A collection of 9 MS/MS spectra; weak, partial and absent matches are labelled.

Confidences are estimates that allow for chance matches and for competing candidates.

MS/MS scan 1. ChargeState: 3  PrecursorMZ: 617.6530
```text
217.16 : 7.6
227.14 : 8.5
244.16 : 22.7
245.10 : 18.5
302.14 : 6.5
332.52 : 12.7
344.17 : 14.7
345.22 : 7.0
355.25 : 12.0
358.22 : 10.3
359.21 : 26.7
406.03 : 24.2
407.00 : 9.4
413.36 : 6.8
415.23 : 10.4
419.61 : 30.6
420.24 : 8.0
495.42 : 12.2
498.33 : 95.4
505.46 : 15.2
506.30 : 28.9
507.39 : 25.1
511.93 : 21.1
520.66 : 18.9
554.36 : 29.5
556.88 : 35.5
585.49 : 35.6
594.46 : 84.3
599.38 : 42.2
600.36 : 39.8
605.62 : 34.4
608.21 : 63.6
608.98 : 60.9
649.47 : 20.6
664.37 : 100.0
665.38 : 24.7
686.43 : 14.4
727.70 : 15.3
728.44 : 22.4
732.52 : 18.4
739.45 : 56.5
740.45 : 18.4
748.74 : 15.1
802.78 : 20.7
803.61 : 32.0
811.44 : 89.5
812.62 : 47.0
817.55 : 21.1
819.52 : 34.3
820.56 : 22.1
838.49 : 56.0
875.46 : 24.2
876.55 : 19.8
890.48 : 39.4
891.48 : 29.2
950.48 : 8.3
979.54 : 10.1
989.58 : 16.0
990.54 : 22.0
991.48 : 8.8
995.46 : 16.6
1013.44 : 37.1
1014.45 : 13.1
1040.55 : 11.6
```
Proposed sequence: IIQQAGQVW[Oxidation]FPDSAFK, low, 40%
Observed mass: 1849.937 Da
Peak labels: 227.14 (b2), 355.25 (b3), 419.61 (b8²⁺), 511.93 (b9-H2O²⁺), 554.36 (b5), 556.88 (y9²⁺), 585.49 (b10-H2O²⁺), 594.46 (b10²⁺), 649.47 (y11²⁺), 664.37 (y6), 665.38 (y6 iso1), 739.45 (b7), 740.45 (b7 iso1), 811.44 (y7), 812.62 (y7 iso1), 838.49 (b8), 995.46 (y8-H2O), 1013.44 (y8), 1014.45 (y8 iso1), 1040.55 (b9)

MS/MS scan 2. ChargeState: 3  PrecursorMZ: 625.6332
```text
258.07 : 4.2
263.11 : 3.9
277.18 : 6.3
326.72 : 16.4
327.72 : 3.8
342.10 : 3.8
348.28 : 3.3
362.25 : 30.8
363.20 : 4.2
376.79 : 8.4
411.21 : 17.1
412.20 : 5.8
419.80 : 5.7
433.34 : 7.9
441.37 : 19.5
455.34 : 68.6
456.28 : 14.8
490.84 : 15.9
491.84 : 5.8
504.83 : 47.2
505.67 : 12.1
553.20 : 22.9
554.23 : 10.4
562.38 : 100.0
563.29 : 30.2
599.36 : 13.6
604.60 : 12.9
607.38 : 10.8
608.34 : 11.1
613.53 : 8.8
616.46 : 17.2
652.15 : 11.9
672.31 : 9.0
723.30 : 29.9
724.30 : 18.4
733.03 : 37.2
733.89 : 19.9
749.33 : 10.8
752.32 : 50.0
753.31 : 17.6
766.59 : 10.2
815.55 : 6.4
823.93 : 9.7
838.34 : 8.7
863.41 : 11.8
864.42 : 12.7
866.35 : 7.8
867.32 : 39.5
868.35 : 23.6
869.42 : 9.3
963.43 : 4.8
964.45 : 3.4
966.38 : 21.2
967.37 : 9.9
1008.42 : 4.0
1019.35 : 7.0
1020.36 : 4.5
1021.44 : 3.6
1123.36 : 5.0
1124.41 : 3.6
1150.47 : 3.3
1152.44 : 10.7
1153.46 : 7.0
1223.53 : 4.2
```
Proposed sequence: HMFHVAWVDPEDPYK[Label:2H(4)], high, 99%
Elemental formula: C88H115[2H]4N21O23S
Bond coverage: 7 of 14
Observed mass: 1873.878 Da
Order not shown by the fragments: H1-H4, P10-D12, P13-K15
Peak labels: 277.18 (b4²⁺), 326.72 (b5²⁺), 362.25 (b6²⁺), 376.79 (y6²⁺), 411.21 (y3), 412.20 (y3 iso1), 455.34 (b7²⁺), 504.83 (b8²⁺), 553.20 (b4), 554.23 (b4 iso1), 562.38 (b9²⁺), 652.15 (b5), 723.30 (b6), 733.03 (b12²⁺), 752.32 (y6), 753.31 (y6 iso1), 867.32 (y7), 868.35 (y7 iso1), 966.38 (y8), 967.37 (y8 iso1), 1008.42 (b8), 1123.36 (b9), 1124.41 (b9 iso1), 1152.44 (y9), 1153.46 (y9 iso1), 1223.53 (y10)

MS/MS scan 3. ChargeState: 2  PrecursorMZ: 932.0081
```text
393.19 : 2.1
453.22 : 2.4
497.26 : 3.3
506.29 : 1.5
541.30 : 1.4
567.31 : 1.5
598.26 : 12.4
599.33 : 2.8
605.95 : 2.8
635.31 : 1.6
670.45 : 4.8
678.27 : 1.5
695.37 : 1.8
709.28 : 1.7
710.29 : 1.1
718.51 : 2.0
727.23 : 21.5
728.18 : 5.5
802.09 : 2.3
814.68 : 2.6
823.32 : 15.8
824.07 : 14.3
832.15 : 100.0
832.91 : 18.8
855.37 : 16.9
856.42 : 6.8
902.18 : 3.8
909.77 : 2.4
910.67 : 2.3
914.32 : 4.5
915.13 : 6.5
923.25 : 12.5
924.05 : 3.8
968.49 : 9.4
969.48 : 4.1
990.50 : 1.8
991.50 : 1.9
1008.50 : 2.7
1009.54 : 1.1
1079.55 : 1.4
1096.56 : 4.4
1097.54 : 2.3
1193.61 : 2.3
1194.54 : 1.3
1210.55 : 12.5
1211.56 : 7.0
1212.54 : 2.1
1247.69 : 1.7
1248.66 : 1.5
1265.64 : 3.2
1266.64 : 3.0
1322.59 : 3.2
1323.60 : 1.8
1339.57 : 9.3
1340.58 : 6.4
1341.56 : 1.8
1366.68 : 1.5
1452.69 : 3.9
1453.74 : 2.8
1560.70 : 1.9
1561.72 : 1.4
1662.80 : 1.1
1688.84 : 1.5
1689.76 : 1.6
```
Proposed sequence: SLPLLENQIKETH[Carbamidomethyl]QR, medium, 75%
Observed mass: 1862.002 Da
Peak labels: 393.19 (b4-H2O), 497.26 (y3), 506.29 (b5-H2O), 598.26 (y4), 599.33 (y4 iso1), 605.95 (y9²⁺), 635.31 (b6-H2O), 670.45 (y10²⁺), 727.23 (y5), 728.18 (y5 iso1), 823.32 (y13-H2O²⁺ or y13-NH3²⁺), 832.15 (y13²⁺), 855.37 (y6), 856.42 (y6 iso1), 923.25 (prec-H2O²⁺), 968.49 (y7), 969.48 (y7 iso1), 990.50 (b9-H2O), 991.50 (b9-NH3), 1008.50 (b9), 1009.54 (b9 iso1), 1096.56 (y8), 1097.54 (y8 iso1), 1193.61 (y9-NH3), 1194.54 (y9-NH3 iso1), 1210.55 (y9), 1211.56 (y9 iso1), 1265.64 (b11), 1266.64 (b11 iso1), 1322.59 (y10-NH3), 1323.60 (y10-NH3 iso1), 1339.57 (y10), 1340.58 (y10 iso1), 1366.68 (b12), 1452.69 (y11), 1453.74 (y11 iso1), 1688.84 (b14), 1689.76 (b14 iso1)

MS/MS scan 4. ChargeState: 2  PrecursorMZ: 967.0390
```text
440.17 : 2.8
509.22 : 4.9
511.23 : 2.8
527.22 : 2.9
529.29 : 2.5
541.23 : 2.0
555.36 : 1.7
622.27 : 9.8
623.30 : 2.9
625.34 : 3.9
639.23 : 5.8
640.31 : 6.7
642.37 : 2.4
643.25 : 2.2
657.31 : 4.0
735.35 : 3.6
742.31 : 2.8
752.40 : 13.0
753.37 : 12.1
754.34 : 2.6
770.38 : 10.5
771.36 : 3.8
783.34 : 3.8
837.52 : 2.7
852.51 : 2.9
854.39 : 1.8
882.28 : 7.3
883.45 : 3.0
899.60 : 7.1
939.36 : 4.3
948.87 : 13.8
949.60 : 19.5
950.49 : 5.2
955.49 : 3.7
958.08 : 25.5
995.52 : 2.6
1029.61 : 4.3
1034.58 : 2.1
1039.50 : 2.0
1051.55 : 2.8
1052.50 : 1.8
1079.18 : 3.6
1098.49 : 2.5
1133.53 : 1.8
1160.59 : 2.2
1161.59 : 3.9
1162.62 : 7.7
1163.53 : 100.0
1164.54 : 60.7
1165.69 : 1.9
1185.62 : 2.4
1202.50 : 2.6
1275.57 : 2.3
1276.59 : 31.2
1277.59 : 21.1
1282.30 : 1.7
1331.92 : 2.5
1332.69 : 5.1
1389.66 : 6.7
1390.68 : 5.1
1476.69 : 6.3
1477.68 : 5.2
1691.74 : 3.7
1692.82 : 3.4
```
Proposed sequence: QLSQSLLPAIVELAEDAK[Label:13C(6)15N(2)], high, 99%
Elemental formula: C79[13C]6H145N19[15N]2O29
Bond coverage: 9 of 17
Observed mass: 1932.063 Da
Order not shown by the fragments: Q1-L2, S3-Q4, P8-A9, E12-L13, A14-K18
Peak labels: 440.17 (b4-NH3), 527.22 (b5-NH3), 541.23 (y5), 639.23 (b6-H2O), 640.31 (b6-NH3), 657.31 (b6), 742.31 (a7), 752.40 (b7-H2O), 770.38 (b7), 771.36 (b7 iso1), 783.34 (y7), 882.28 (y8), 883.45 (y8 iso1), 958.08 (prec-H2O²⁺), 995.52 (y9), 1034.58 (b10-NH3), 1051.55 (b10), 1052.50 (b10 iso1), 1133.53 (b11-NH3), 1163.53 (y11), 1164.54 (y11 iso1), 1276.59 (y12), 1277.59 (y12 iso1), 1389.66 (y13), 1390.68 (y13 iso1), 1476.69 (y14), 1477.68 (y14 iso1), 1691.74 (y16), 1692.82 (y16 iso1)

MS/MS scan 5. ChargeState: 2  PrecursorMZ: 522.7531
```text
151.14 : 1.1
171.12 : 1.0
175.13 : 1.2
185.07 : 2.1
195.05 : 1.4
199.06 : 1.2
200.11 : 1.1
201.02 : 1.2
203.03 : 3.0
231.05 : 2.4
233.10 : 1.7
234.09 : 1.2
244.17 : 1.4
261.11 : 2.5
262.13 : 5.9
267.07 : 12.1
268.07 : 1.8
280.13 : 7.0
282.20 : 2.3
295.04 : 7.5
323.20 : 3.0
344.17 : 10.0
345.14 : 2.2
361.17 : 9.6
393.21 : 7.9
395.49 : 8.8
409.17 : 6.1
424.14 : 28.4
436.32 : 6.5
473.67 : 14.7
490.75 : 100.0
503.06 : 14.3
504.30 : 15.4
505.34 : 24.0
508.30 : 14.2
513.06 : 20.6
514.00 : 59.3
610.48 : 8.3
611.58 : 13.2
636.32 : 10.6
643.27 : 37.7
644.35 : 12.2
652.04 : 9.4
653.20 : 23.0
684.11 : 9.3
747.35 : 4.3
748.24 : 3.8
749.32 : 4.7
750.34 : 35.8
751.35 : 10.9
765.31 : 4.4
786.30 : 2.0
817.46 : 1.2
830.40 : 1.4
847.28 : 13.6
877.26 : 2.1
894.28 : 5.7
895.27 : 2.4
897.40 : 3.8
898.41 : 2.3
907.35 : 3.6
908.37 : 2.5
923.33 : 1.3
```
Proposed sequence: M[Oxidation]FNQDIEK[Label:2H(4)], high, 99%
Elemental formula: C44H65[2H]4N11O16S
Bond coverage: 7 of 7
Observed mass: 1043.492 Da
Order not shown by the fragments: none
Peak labels: 151.14 (y1), 262.13 (y2-H2O), 267.07 (a2), 280.13 (y2), 295.04 (b2), 393.21 (y3), 409.17 (b3), 508.30 (y4), 514.00 (prec-H2O²⁺), 636.32 (y5), 747.35 (b6-H2O), 750.34 (y6), 751.35 (y6 iso1), 765.31 (b6), 877.26 (b7-NH3), 894.28 (b7), 895.27 (b7 iso1), 897.40 (y7), 898.41 (y7 iso1)

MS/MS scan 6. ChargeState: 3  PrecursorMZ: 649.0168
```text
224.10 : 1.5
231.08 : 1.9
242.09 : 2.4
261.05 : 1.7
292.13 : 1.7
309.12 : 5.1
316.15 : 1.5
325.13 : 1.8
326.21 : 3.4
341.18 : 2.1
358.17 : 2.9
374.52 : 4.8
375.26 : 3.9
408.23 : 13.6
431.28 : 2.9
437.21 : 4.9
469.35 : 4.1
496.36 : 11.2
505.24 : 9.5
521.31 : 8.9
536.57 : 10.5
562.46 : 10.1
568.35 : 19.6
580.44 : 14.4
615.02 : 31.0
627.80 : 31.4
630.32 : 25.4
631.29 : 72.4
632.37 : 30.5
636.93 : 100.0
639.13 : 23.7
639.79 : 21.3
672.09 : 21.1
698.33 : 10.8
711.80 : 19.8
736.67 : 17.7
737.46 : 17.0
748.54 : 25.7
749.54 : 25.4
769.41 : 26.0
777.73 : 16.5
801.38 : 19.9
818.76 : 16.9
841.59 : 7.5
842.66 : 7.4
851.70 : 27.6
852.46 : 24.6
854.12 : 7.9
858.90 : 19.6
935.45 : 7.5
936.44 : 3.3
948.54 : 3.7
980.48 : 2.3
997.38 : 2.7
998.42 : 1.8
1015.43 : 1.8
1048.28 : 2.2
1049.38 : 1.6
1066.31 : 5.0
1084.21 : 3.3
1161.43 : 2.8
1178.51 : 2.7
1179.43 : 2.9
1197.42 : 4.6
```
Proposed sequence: EVFFMNTQSIVQLVQR[Label:13C(6)], high, 99%
Elemental formula: C81[13C]6H139N23O25S
Bond coverage: 8 of 15
Observed mass: 1944.029 Da
Order not shown by the fragments: E1-V2, M5-Q8, V11-Q12, Q15-R16
Peak labels: 309.12 (y2), 358.17 (b3-H2O), 408.23 (y3), 431.28 (y7²⁺), 505.24 (b4-H2O), 521.31 (y4), 580.44 (y10-H2O²⁺), 631.29 (y5-H2O), 632.37 (y5-H2O iso1), 639.79 (b11-H2O²⁺), 711.80 (y12²⁺), 748.54 (y6), 769.41 (b13²⁺), 818.76 (b14²⁺), 858.90 (y14²⁺), 948.54 (y8), 980.48 (b8-NH3), 997.38 (b8), 998.42 (b8 iso1), 1197.42 (b10)

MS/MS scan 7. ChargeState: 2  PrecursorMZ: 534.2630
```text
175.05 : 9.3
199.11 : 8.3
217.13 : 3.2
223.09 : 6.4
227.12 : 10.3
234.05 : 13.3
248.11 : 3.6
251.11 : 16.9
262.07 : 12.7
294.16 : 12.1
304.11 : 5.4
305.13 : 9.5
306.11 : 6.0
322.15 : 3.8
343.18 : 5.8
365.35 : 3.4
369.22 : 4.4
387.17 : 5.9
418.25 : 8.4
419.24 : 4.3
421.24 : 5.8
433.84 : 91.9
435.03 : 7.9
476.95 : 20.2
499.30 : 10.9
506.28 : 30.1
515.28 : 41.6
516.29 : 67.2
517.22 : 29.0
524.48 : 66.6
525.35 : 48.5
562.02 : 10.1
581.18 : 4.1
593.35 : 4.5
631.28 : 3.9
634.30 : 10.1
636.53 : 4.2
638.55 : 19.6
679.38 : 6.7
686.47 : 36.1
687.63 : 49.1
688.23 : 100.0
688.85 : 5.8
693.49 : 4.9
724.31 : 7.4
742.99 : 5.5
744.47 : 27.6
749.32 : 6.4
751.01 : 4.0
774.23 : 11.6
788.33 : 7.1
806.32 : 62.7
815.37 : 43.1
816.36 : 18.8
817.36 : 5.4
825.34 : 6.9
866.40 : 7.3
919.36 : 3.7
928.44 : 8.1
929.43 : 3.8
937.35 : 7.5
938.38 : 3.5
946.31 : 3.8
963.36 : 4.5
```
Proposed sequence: NFGDQPDIR[Label:13C(6)], high, 99%
Elemental formula: C39[13C]6H68N14O16
Bond coverage: 5 of 8
Observed mass: 1066.511 Da
Order not shown by the fragments: N1-F2, P6-D7, I8-R9
Peak labels: 234.05 (a2), 262.07 (b2), 294.16 (y2), 506.28 (y4), 562.02 (b5), 634.30 (y5), 749.32 (y6), 774.23 (b7), 788.33 (y7-H2O), 806.32 (y7)

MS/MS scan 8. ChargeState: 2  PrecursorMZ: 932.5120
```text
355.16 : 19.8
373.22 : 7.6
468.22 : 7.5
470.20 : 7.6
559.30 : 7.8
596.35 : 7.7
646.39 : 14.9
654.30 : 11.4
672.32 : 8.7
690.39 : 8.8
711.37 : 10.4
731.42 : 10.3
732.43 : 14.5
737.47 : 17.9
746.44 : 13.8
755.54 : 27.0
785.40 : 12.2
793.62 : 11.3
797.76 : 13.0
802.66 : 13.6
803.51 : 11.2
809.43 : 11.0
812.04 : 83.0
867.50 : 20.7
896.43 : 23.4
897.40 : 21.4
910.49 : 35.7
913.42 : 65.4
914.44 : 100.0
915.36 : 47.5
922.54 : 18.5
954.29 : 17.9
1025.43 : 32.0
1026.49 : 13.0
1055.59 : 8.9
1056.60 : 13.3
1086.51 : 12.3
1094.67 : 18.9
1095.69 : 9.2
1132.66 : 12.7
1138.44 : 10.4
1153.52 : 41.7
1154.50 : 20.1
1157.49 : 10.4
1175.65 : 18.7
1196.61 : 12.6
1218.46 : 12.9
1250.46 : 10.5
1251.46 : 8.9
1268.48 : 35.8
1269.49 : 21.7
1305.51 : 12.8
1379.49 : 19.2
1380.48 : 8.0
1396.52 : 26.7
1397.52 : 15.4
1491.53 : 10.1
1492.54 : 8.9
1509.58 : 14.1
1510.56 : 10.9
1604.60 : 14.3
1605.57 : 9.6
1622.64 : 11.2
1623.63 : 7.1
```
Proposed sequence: LQLLQDKDTYSWLLK, high, 99%
Elemental formula: C87H138N20O25
Bond coverage: 12 of 14
Observed mass: 1863.009 Da
Termini: one end was not made by the enzyme
Order not shown by the fragments: L1-Q2, L14-K15
Peak labels: 355.16 (b3), 373.22 (y3), 468.22 (b4), 559.30 (y4), 596.35 (b5), 646.39 (y5), 711.37 (b6), 746.44 (b12²⁺ or y12-H2O²⁺), 755.54 (y12²⁺), 809.43 (y6), 812.04 (y13²⁺), 910.49 (y7), 954.29 (b8), 1025.43 (y8), 1026.49 (y8 iso1), 1055.59 (b9), 1153.52 (y9), 1154.50 (y9 iso1), 1218.46 (b10), 1250.46 (y10-H2O), 1251.46 (y10-H2O iso1), 1268.48 (y10), 1269.49 (y10 iso1), 1305.51 (b11), 1379.49 (y11-NH3), 1380.48 (y11-NH3 iso1), 1396.52 (y11), 1397.52 (y11 iso1), 1491.53 (b12), 1492.54 (b12 iso1), 1509.58 (y12), 1510.56 (y12 iso1), 1604.60 (b13), 1605.57 (b13 iso1), 1622.64 (y13), 1623.63 (y13 iso1)

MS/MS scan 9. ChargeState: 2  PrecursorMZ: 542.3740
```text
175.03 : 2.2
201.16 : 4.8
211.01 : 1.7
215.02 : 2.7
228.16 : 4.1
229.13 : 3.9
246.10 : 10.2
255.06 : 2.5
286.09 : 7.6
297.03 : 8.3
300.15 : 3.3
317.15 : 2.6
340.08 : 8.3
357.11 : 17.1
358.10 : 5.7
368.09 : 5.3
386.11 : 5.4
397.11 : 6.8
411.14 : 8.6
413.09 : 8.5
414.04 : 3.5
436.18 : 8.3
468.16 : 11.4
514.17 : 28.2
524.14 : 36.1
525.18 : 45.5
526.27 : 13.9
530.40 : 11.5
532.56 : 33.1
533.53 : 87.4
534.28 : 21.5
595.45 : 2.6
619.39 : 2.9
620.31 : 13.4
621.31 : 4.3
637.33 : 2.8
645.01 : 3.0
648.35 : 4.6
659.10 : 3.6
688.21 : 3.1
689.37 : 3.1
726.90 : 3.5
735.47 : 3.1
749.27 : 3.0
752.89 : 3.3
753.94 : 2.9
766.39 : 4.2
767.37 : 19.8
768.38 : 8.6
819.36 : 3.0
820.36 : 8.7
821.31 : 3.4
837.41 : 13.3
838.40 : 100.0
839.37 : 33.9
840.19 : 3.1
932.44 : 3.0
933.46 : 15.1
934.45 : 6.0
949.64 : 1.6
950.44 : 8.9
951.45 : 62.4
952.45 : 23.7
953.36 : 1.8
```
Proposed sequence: K[Label:2H(4)]IAFAITAIK[Label:2H(4)], high, 99%
Elemental formula: C52H82[2H]8N12O12
Bond coverage: 7 of 9
Observed mass: 1082.733 Da
Order not shown by the fragments: A5-I6, T7-A8
Peak labels: 228.16 (b2-H2O), 246.10 (b2), 300.15 (b3-NH3), 436.18 (y4), 533.53 (prec-H2O²⁺), 534.28 (prec-NH3²⁺), 620.31 (y6), 621.31 (y6 iso1), 648.35 (b6), 767.37 (y7), 768.38 (y7 iso1), 820.36 (b8), 838.40 (y8), 839.37 (y8 iso1), 933.46 (b9), 951.45 (y9), 952.45 (y9 iso1)

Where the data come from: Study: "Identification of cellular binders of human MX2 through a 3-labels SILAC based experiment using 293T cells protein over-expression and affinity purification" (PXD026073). Source species: Homo sapiens. SILAC-labelled 293T cells transfected with tagged constructs; streptavidin affinity purification; pooled samples on SDS-PAGE, in-gel trypsin digestion; nanoLC C18 reversed phase, Orbitrap Velos Pro, data-dependent Top20 CID. Enzyme used for proteolysis: trypsin. Tandem mass spectra were obtained on LTQ Orbitrap Velos. Fragments were measured at unit resolution, so match them within 0.5 m/z.